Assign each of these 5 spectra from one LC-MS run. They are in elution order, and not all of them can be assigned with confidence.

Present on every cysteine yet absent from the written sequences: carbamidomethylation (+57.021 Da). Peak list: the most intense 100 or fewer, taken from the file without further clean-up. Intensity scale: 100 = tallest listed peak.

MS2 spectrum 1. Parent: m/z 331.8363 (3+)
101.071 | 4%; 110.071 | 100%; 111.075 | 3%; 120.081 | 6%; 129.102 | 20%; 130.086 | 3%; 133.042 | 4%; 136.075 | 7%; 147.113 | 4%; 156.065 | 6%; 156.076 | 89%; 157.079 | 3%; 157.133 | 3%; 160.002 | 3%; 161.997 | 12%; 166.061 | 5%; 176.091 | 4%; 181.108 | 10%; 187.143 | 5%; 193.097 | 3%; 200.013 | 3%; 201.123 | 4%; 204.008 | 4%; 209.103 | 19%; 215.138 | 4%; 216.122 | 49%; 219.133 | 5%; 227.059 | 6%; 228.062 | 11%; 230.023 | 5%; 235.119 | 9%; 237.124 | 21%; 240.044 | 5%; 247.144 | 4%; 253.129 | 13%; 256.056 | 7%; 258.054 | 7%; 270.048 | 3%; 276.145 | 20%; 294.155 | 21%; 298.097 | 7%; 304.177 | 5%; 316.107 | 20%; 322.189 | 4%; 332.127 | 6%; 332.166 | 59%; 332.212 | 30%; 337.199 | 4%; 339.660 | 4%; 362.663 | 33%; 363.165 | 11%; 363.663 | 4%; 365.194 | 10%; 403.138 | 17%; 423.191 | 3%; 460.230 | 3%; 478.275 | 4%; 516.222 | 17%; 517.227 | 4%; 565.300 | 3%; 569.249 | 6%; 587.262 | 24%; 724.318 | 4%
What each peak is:
- y1 +H, 156.076
- y2 +C, 316.107
- y3 +S, 403.138
- y4 +L, 516.222
- y5 +A, 587.262
- y6 +H, 724.318
- y6 2+, 362.663
- b5, 478.275
- y2-H2O, 298.097
- y5-H2O, 569.249
- int HA-CO, 181.108
- int LS, 201.123
- int HA, 209.103
- int GVH, 294.155
- int HAL, 322.189
- int GVHA, 365.194
- imm H, 110.071
- imm C(cam), 133.042
- imm H isotope, 111.075
- y1 isotope, 157.079
- y6 2+ isotope, 363.165
- y4 isotope, 517.227
Assignment: LGVHALSCH, 99%
Precursor error: +0.9 ppm
Species: Mus musculus

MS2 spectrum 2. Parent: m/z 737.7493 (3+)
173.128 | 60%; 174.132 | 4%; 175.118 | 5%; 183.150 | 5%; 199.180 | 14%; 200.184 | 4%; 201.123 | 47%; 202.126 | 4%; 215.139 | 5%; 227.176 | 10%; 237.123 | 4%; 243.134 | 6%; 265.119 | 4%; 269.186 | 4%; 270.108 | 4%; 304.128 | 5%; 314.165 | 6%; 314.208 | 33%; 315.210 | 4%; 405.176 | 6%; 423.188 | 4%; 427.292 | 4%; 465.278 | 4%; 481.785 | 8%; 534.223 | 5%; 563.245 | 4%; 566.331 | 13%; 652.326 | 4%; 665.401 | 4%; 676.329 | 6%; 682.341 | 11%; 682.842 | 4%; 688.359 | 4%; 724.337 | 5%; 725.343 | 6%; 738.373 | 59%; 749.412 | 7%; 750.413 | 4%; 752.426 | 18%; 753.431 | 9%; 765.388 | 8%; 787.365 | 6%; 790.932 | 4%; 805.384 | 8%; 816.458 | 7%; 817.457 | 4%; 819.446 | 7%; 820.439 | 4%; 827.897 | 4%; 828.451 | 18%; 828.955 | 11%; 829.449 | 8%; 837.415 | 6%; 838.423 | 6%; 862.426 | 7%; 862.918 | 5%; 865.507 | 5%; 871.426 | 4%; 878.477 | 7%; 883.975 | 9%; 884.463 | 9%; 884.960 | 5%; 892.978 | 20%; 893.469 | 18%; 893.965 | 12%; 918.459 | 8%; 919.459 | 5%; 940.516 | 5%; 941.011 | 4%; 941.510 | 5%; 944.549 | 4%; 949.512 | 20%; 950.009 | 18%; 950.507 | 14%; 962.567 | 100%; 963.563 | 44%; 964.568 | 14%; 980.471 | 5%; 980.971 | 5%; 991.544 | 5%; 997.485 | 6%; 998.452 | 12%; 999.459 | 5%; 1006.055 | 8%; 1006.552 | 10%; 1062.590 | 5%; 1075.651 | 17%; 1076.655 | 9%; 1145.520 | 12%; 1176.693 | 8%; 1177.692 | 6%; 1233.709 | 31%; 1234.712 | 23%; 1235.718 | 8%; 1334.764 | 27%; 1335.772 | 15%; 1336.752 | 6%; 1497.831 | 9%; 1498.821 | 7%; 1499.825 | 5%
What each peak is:
- y3 +W(+3.99)KK, 465.278
- y4 +T, 566.331
- y5 +V, 665.401
- y6 +S, 752.426
- y7 +I, 865.507
- y8 +P, 962.567
- y8 2+, 481.785
- y9 +L, 1075.651
- y10 +T, 1176.693
- y11 +G, 1233.709
- y12 +T, 1334.764
- y13 +Y, 1497.831
- y13 2+, 749.412
- y15 2+ +GT, 828.451
- y16 2+ +E, 892.978
- y17 2+ +L, 949.512
- y18 2+ +I, 1006.055
- y19 2+ +I, 1062.590
- b2 +SI, 201.123
- b3 +I, 314.208
- b4 +L, 427.292
- y8-H2O, 944.549
- y14-H2O 2+, 790.932
- y15-H2O 2+, 819.446
- y16-H2O 2+, 883.975
- y16-NH3 2+, 884.463
- y17-H2O 2+, 940.516
- a2, 173.128
- int II-CO, 199.180
- int TL, 215.139
- int II, 227.176
- int TY-CO, 237.123
- int LE, 243.134
- int TY, 265.119
- int GTYT, 423.188
- a2 isotope, 174.132
- int II-CO isotope, 200.184
- b2 isotope, 202.126
- b3 isotope, 315.210
- y6 isotope, 753.431
- y15 2+ isotope, 828.955
- y16-NH3 2+ isotope, 884.960
- y17-H2O 2+ isotope, 941.011
- y17-H2O 2+ 2nd isotope, 941.510
- y17 2+ isotope, 950.009
- y17 2+ 2nd isotope, 950.507
- y8 isotope, 963.563
- y8 2nd isotope, 964.568
- y18 2+ isotope, 1006.552
- y9 isotope, 1076.655
- y10 isotope, 1177.692
- y11 isotope, 1234.712
- y11 2nd isotope, 1235.718
- y12 isotope, 1335.772
Assignment: SIILEGTYTGTLPISVTW(+3.99)KK, 90%
Precursor error: +2.8 ppm
Species: Mus musculus

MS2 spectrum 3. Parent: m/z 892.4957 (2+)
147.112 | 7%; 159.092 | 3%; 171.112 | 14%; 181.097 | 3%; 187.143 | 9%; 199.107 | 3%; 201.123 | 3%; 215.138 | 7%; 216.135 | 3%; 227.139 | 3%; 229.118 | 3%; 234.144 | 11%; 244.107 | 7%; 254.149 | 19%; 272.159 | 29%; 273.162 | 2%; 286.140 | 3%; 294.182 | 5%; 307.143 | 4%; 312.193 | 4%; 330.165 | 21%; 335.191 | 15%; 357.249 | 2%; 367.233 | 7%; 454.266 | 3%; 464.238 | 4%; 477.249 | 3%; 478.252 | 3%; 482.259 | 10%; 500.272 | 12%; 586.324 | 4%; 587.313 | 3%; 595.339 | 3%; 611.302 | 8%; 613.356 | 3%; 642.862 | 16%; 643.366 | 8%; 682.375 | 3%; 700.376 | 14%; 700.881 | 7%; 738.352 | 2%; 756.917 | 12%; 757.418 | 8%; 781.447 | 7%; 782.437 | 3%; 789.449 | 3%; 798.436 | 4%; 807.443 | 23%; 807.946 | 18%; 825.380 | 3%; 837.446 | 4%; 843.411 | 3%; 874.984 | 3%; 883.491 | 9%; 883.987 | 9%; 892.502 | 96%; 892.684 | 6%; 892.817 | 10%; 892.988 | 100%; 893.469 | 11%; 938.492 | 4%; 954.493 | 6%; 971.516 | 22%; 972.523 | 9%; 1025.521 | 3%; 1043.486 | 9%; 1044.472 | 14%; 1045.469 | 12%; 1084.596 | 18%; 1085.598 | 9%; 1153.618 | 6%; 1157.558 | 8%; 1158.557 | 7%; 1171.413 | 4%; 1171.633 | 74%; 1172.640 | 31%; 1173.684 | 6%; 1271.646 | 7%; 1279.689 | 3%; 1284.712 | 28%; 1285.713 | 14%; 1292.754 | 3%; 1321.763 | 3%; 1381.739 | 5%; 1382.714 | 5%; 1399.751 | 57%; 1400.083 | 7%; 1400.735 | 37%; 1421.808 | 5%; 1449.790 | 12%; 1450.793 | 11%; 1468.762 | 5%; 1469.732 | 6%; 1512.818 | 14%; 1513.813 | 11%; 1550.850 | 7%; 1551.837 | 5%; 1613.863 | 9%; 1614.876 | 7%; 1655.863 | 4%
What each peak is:
- y1 +K, 147.112
- y2 +S, 234.144
- y3 +T, 335.191
- y10, 1084.596
- y12 +SI, 1284.712
- y12 2+, 642.862
- y13 +D, 1399.751
- y14 +L, 1512.818
- y14 2+, 756.917
- b3 +SAL, 272.159
- b5 +LD, 500.272
- b14, 1449.790
- b15 +T, 1550.850
- y2-H2O, 216.135
- y13-H2O, 1381.739
- y13-NH3, 1382.714
- b3-H2O, 254.149
- b4-H2O, 367.233
- b5-H2O, 482.259
- b7-H2O, 682.375
- precursor-H2O 2+, 883.491
- int VA, 171.112
- int LT-CO, 187.143
- int SI, 201.123
- int LT, 215.138
- int LD, 229.118
- b3 isotope, 273.162
- y12 2+ isotope, 643.366
- y14 2+ isotope, 757.418
- precursor-H2O 2+ isotope, 883.987
- y10 isotope, 1085.598
- y12 isotope, 1285.713
- b14 isotope, 1450.793
- y14 isotope, 1513.813
Assignment: SALLDSIQN(-17.03)LQVALTSK, 25% or SALLDSIQNLQ(-17.03)VALTSK, 15% or SALLDSIQ(-17.03)NLQVALTSK, 15% or SALLDISQ(-17.03)NLQVALTSK, 15%

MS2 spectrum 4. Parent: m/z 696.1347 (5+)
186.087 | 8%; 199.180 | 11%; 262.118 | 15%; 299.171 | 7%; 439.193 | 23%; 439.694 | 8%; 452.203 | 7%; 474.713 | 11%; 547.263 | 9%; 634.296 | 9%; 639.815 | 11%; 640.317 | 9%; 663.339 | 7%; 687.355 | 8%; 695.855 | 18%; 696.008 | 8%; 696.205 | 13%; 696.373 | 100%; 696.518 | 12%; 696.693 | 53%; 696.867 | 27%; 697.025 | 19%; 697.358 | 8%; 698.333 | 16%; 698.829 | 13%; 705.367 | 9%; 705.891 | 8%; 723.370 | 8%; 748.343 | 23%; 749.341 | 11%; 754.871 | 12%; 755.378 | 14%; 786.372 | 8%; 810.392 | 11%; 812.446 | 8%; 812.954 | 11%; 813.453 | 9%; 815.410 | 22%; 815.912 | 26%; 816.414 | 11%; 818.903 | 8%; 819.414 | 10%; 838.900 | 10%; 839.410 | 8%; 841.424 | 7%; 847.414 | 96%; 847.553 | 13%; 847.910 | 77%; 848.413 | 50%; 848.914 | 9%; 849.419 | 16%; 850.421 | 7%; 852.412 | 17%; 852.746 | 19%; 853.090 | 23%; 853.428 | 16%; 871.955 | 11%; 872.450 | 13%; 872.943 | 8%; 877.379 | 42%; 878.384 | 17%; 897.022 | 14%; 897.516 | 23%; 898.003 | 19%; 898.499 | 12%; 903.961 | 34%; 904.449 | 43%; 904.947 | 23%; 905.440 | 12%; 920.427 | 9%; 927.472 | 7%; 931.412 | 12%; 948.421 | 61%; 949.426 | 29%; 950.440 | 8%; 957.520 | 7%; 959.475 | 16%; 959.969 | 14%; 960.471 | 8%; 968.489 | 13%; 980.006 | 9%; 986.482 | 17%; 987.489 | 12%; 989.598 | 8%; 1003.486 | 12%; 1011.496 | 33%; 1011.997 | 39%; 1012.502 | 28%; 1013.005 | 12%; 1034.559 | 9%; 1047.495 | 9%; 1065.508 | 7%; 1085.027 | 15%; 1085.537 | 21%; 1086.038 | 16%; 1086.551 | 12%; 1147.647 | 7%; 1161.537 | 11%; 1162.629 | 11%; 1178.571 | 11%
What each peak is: -
Assignment: unknown

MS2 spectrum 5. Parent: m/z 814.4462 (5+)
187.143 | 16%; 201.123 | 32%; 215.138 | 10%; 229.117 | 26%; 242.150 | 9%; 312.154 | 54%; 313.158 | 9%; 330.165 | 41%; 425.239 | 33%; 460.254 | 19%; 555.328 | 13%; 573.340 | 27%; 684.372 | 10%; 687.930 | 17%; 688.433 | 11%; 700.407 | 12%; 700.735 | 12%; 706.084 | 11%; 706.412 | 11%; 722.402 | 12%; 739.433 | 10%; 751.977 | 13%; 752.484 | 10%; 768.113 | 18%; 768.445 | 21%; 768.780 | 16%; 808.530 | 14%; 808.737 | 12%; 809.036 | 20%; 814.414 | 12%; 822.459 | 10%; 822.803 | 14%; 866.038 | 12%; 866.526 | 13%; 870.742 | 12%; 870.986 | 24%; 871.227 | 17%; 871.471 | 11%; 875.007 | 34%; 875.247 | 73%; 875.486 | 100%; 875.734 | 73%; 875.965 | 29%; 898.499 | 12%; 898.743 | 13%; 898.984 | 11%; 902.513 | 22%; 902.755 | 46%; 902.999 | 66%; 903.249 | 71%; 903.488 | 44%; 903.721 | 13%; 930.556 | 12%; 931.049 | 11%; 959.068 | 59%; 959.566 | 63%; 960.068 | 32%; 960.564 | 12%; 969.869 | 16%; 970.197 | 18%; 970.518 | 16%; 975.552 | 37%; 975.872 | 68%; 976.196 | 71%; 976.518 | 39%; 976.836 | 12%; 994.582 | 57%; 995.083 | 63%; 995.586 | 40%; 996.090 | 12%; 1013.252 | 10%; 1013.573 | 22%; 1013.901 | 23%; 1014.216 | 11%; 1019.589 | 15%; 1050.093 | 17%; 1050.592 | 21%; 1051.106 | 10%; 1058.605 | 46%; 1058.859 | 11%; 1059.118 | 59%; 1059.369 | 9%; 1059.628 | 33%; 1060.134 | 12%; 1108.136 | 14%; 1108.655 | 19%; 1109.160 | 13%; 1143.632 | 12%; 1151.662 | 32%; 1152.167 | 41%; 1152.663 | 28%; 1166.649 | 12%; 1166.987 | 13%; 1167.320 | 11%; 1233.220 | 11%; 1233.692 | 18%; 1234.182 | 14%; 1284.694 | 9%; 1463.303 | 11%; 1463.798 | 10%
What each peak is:
- y12 2+, 687.930
- y13 2+ +K, 751.977
- y14 2+ +L, 808.530
- y15 2+ +D, 866.038
- y16 2+ +E, 930.556
- y17 2+ +G, 959.068
- y18 2+ +A, 994.582
- y19 2+ +Q, 1058.605
- y19 3+, 706.084
- y20 2+ +V, 1108.136
- y21 2+ +S, 1151.662
- y21 3+, 768.113
- y22 2+ +Y, 1233.220
- y22 3+, 822.459
- y26 3+, 975.872
- y27 3+ +L, 1013.573
- y31 3+, 1166.649
- b2 +DL, 229.117
- b3 +T, 330.165
- b10, 1143.632
- y19-NH3 2+, 1050.093
- b3-H2O, 312.154
- b4-H2O, 425.239
- a2, 201.123
- int PSFK, 460.254
- int PSFKL, 573.340
- b3-H2O isotope, 313.158
- y12 2+ isotope, 688.433
- y19 3+ isotope, 706.412
- y13 2+ isotope, 752.484
- y21 3+ isotope, 768.445
- y21 3+ 2nd isotope, 768.780
- y14 2+ isotope, 809.036
- y17 2+ isotope, 959.566
- y17 2+ 2nd isotope, 960.068
- y17 2+ 3rd isotope, 960.564
- y18 2+ isotope, 995.083
- y18 2+ 2nd isotope, 995.586
- y18 2+ 3rd isotope, 996.090
- y27 3+ isotope, 1013.901
- y19-NH3 2+ isotope, 1050.592
- y21 2+ isotope, 1152.167
- y21 2+ 2nd isotope, 1152.663
- y31 3+ isotope, 1166.987
- y31 3+ 2nd isotope, 1167.320
Assignment: DLTIQPSFKLPFN(+0.98)TYSVQAGEDLKIEIPVIGRPRPK, 65% or DLTIQPSFKLPFNTYSVQAGEDLKIEIPVIGRPRPK with an M+1 precursor, 20%
Species: Mus musculus

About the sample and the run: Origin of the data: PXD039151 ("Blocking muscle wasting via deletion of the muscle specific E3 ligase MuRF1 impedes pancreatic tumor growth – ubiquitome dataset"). Species: Mus musculus. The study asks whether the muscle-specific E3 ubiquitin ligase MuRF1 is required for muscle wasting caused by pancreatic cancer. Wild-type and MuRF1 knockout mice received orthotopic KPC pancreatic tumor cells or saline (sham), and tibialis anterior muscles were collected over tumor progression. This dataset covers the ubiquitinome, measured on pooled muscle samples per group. Sample conditions: material: tibialis anterior muscle (pooled); extract: diGly (K-ε-GG) ubiquitin remnant peptide enrichment. Proteins were cut into peptides with trypsin. The mass spectrometer used was Orbitrap Fusion Lumos, with HCD as the fragmentation method.